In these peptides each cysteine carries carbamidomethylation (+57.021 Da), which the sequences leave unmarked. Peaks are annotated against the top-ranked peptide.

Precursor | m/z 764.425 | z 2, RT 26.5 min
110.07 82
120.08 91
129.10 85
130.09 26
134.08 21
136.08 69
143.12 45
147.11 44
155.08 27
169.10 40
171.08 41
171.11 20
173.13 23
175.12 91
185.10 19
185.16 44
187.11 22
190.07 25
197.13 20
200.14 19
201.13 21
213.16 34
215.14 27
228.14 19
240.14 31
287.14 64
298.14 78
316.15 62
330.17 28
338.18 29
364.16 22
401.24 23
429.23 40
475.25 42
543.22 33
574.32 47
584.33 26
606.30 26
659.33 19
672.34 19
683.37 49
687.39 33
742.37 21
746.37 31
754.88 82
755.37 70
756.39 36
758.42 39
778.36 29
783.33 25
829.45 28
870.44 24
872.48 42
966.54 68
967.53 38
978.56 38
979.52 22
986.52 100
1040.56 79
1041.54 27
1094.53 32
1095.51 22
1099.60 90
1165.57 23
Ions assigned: 110.07 (imm(H)) | 136.08 (imm(Y)) | 169.10 (b2-H2O) | 175.12 (y1) | 187.11 (b2) | 298.14 (b3-H2O) | 316.15 (b3) | 330.17 (internal-SEI) | 338.18 (y2) | 429.23 (b4) | 475.25 (y3) | 574.32 (y4) | 687.39 (y5) | 758.42 (y6) | 872.48 (y7) | 986.52 (y8) | 1099.60 (y9)
Peptide: VSEIINNAIVHYR (0.99)
Elemental formula: C68H110N20O20
Calculated mass: 1526.8205 Da
Matched intensity: 36%
Protein match: Tetraspanin-33 (TSPAN33, Q86UF1)
Residues: 126-138
Residues the ladder does not order: V1-S2

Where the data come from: Organism: Homo sapiens. FFPE sections deparaffinized (xylene, ethanol series), lysed/reduced/alkylated at 99°C, trypsin digested, C18 desalted; EASY-nLC 1200 C18 75 min gradient on Q Exactive HF-X, DDA, HCD. Experimental condition: material: kidney biopsy, formalin-fixed paraffin-embedded; clinical group: focal segmental glomerulosclerosis (children). Proteolytic enzyme: trypsin. Which fragmentation method? HCD.